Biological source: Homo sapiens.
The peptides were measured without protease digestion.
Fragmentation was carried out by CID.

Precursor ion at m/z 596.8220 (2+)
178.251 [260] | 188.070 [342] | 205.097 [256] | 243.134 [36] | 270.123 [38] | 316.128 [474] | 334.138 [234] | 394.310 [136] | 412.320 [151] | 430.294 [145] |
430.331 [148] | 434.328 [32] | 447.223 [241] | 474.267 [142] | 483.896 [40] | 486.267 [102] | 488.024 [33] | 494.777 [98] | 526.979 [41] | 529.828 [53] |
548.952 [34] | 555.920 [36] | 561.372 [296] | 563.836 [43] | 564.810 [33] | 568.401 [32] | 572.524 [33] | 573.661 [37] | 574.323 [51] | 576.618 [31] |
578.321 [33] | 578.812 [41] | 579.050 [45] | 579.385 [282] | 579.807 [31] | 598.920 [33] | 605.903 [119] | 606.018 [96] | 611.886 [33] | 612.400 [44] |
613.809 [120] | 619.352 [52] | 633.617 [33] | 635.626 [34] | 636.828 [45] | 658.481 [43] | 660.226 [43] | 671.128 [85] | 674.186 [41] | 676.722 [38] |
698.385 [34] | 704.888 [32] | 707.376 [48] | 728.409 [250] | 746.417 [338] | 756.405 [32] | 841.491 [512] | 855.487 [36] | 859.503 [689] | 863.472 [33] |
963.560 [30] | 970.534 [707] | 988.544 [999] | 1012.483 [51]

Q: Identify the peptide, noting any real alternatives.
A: ETVRFLLEW
Estimated confidence: very high, 99%

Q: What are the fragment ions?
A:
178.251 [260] [?] | 188.070 [342] [?] | 205.097 [256] [y1+] | 243.134 [36] [LE internal] | 270.123 [38] [?] | 316.128 [474] [y2-H2O+] | 334.138 [234] [y2+] | 394.310 [136] [?] | 412.320 [151] [?] | 430.294 [145] [?] |
430.331 [148] [?] | 434.328 [32] [?] | 447.223 [241] [y3+] | 474.267 [142] [?] | 483.896 [40] [?] | 486.267 [102] [b4+] | 488.024 [33] [?] | 494.777 [98] [b8++] | 526.979 [41] [?] | 529.828 [53] [?] |
548.952 [34] [?] | 555.920 [36] [?] | 561.372 [296] [?] | 563.836 [43] [?] | 564.810 [33] [?] | 568.401 [32] [?] | 572.524 [33] [?] | 573.661 [37] [?] | 574.323 [51] [?] | 576.618 [31] [?] |
578.321 [33] [?] | 578.812 [41] [?] | 579.050 [45] [?] | 579.385 [282] [?] | 579.807 [31] [?] | 598.920 [33] [?] | 605.903 [119] [?] | 606.018 [96] [?] | 611.886 [33] [?] | 612.400 [44] [?] |
613.809 [120] [?] | 619.352 [52] [?] | 633.617 [33] [?] | 635.626 [34] [?] | 636.828 [45] [?] | 658.481 [43] [?] | 660.226 [43] [?] | 671.128 [85] [?] | 674.186 [41] [?] | 676.722 [38] [?] |
698.385 [34] [?] | 704.888 [32] [?] | 707.376 [48] [y5+] | 728.409 [250] [b6-H2O+] | 746.417 [338] [b6+] | 756.405 [32] [?] | 841.491 [512] [b7-H2O+] | 855.487 [36] [?] | 859.503 [689] [b7+] | 863.472 [33] [y6+] |
963.560 [30] [?] | 970.534 [707] [b8-H2O+] | 988.544 [999] [b8+] | 1012.483 [51] [?]

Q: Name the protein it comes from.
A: DNA-binding protein RFXANK (RFXANK, O14593), residues 138 to 146.

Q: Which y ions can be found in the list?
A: y1, y2, y3, y5 and y6.

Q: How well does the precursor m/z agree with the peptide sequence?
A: A theoretical m/z of 596.8217 puts the error at +0.5 ppm.